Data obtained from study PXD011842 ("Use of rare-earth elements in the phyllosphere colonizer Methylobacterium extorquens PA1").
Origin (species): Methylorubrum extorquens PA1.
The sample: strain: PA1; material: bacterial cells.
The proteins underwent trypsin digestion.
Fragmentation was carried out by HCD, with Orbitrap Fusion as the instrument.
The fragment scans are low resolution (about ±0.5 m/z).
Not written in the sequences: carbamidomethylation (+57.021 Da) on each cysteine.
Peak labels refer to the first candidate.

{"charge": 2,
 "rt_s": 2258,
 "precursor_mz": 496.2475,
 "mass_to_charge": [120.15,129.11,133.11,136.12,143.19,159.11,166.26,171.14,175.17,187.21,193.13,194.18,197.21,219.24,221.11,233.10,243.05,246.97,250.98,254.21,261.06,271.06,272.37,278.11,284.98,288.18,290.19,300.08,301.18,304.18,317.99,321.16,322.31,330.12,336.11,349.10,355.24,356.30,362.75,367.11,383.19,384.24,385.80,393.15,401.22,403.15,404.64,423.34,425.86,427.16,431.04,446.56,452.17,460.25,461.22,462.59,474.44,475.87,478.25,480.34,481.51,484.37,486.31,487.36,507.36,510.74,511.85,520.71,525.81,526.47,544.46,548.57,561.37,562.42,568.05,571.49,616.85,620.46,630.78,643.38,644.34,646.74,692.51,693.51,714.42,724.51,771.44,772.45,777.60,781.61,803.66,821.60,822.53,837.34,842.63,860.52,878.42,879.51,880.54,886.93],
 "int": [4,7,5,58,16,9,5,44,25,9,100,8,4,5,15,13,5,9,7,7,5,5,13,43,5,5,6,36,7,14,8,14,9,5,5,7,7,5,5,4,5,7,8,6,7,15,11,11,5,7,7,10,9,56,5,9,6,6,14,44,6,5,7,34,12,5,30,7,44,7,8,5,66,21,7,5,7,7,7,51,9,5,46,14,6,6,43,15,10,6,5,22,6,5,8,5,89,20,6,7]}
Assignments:
175.17,y1 +R
290.19,y2 +D
460.25,y4 +GL
561.37,y5 +T
692.51,y6 +M
878.42,y8 +GE
171.14,b2 +IG
300.08,b3 +E
143.19,a2
487.36,precursor-H2O++
461.22,y4 13C
562.42,y5 13C
693.51,y6 13C
879.51,y8 13C
Assignment: IGEMTGLDR (very strong)
Modified residues: none | Elemental formula: C40H70N12O15S | Calculated monoisotopic mass: 990.4804 Da | Mass error: +0.0 ppm | Explained intensity: 32% | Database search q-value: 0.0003 | Neutral mass: 990.480 Da | Order taken from the database: G6-L7